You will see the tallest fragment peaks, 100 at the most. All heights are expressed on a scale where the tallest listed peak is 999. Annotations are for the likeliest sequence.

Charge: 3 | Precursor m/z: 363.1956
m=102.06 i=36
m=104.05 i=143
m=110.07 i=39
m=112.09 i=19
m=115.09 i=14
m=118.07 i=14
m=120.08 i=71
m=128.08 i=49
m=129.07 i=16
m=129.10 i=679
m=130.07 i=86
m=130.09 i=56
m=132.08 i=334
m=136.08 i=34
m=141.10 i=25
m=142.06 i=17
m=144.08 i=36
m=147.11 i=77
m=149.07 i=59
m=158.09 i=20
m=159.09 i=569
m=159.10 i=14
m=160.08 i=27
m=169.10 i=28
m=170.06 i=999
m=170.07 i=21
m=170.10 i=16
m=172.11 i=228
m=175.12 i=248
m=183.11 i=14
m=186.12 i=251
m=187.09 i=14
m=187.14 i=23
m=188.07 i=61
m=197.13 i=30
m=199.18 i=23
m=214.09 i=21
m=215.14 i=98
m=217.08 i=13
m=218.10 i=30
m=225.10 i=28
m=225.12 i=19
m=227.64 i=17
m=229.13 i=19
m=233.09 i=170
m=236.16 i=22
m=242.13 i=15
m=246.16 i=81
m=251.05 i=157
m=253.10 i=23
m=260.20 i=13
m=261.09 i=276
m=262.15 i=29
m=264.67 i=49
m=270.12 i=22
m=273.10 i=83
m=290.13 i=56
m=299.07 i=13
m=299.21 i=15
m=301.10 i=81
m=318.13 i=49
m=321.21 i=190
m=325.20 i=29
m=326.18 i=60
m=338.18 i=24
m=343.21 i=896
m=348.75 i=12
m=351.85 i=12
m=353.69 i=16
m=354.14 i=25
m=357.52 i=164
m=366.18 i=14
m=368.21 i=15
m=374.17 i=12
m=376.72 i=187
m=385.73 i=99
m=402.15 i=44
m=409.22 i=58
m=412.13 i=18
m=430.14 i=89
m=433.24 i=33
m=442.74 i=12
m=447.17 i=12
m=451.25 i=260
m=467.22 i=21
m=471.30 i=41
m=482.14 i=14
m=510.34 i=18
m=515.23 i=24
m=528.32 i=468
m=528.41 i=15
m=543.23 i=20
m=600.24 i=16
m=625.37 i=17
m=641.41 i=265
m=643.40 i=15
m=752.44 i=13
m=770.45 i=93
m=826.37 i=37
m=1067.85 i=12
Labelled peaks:
y1+	175.12
y2+	246.16
y3+	343.21
y3++	172.11
y4+	471.30
y4++	236.16
y5+	528.32
y5++	264.67
y6+	641.41
y6++	321.21
y7+	770.45
y7++	385.73
y8++	451.25
b2+	318.13
b3+	447.17
y1-NH3+	158.09
y2-NH3+	229.13
y3-H2O+	325.20
y3-NH3+	326.18
y4-NH3++	227.64
y7-H2O+	752.44
y7-H2O++	376.72
y8-NH3++	442.74
a2+	290.13
precursor-NH3+++	357.52
internal PA-CO	141.10
internal PA	169.10
internal GK	186.12
internal ME-CO	233.09
internal ME	261.09
internal IGK	299.21
internal MEI	374.17
imm E	102.06
imm M	104.05
imm R-NH3	112.09
imm W	159.09
Best candidate: WMEIGKPAR (0.99)
PTMs: none | Chemical formula: C49H78N14O12S | Theoretical neutral mass: 1086.5644 Da | Error: +0.5 ppm | Explained intensity: 56% | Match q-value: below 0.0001 | Neutral mass: 1086.565 Da | Residues the ladder does not order: none

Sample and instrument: In terms of species, the sample is from Marchantia polymorpha. Proteins were subjected to digestion with trypsin. MS instrument: Q Exactive Plus | fragmentation: HCD.